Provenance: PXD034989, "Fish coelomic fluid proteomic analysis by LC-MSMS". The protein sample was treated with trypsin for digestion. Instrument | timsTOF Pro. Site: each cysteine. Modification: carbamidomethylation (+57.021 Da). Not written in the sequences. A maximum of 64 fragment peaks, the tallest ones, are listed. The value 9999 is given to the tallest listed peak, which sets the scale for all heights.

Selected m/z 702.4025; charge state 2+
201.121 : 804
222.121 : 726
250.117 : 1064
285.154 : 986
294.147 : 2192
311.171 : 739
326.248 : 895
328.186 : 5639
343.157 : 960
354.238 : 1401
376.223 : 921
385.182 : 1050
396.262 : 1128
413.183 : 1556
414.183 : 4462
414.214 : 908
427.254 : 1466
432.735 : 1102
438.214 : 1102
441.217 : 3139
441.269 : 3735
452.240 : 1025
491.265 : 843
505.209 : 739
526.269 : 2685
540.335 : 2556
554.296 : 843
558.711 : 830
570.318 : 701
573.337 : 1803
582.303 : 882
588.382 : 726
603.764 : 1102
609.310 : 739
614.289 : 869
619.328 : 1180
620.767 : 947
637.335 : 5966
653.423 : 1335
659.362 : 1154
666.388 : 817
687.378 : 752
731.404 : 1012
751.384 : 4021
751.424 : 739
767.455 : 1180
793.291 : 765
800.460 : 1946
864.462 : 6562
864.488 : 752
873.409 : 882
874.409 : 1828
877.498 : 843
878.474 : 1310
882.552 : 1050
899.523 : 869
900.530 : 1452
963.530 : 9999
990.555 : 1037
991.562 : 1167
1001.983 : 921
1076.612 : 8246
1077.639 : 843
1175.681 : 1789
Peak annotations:
294.147 → y2 +M(+15.99)K
441.217 → y3 +F
637.335 → y5 +PV
751.384 → y6 +N
864.462 → y7 +L
432.735 → y7^2
963.530 → y8 +V
1076.612 → y9 +L
1175.681 → y10 +V
328.186 → b3 +DLV
441.269 → b4 +L
540.335 → b5 +V
653.423 → b6 +L
573.337 → y5-CH4SO
687.378 → y6-CH4SO
800.460 → y7-CH4SO
201.121 → a2
311.171 → internal NPV
Best match: DLVLVLNPVFM(+15.99)K 0.99
Modified residues: oxidation on M11
Chemical formula: C66H110N14O17S
Monoisotopic mass: 1402.7894 Da
Backbone bonds with an ion: 8 of 11
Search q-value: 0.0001
Neutral mass: 1402.790 Da
Residues the ladder does not order: D1-L2, P8-V9, M11-K12